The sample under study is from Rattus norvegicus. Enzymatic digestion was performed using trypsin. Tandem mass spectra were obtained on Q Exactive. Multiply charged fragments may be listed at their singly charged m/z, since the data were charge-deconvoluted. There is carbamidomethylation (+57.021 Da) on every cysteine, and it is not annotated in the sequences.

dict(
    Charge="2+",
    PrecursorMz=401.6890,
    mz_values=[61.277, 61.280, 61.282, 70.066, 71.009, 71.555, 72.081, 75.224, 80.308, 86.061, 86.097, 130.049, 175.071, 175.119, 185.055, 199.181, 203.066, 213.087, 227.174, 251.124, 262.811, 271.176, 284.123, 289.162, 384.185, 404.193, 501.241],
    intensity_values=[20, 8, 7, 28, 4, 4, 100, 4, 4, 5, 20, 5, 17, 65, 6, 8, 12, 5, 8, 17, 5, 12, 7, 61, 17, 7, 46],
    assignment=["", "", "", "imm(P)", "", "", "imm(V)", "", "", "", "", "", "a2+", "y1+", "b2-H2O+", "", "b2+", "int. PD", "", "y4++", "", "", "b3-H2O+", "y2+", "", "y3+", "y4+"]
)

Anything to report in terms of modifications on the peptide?
No modifications to list.

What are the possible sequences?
{"DSVPDNR": "confident"}

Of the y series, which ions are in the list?
y1, y2, y3 and y4.

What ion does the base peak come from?
The peak at m/z 72.081 belongs to imm(V), i.e. the immonium ion of valine.

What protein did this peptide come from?
RNA transcription, translation and transport factor protein (Rtraf, Q6QI16), residues 153 to 159; it is shared, with other genes numbering 1.